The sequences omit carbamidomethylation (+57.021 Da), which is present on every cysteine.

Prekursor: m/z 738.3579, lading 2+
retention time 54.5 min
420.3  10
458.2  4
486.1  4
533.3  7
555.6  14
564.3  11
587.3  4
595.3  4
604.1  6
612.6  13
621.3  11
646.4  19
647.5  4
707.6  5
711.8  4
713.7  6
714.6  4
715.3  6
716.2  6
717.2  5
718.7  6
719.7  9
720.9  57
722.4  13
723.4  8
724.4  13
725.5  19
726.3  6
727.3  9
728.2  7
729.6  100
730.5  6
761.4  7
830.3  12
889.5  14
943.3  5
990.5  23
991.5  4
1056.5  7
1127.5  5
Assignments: 420.3 y(4), 533.3 y(5), 646.4 y(6), 761.4 y(7), 889.5 y(8), 990.5 y(9), 1127.5 y(10), 564.3 y(10) 2+, 621.3 y(11) 2+, 486.1 b(4), 587.3 b(5), 715.3 b(6), 830.3 b(7), 943.3 b(8), 1056.5 b(9), 458.2 a(4), 729.6 precursor-H2O 2+, 647.5 y(6) iso1, 991.5 y(9) iso1
Matches:
* YANHTQDIIGGMR 99%
Modified residues: none
Formula: C62H98N20O20S
Theoretical neutral mass: 1474.6987 Da
Precursor mass error: +1.7 ppm
Cleavages seen: 8 of 12
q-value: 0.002
Species: Saccharomyces cerevisiae
Measured neutral mass: 1474.701 Da
Stretches of unproven order: Y1-A2, G10-R13

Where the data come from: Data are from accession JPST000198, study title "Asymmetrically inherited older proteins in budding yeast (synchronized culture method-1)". The material is from Saccharomyces cerevisiae. Recorded for this sample: material: daughter cells; treatment: alpha-factor synchronization; time: one cell cycle after G1 release; fraction: fraction 15. Peptides were produced with trypsin as the protease. The mass spectrometer used for acquisition was LTQ Orbitrap. Fragment masses are of low resolution, good to about 0.5 m/z.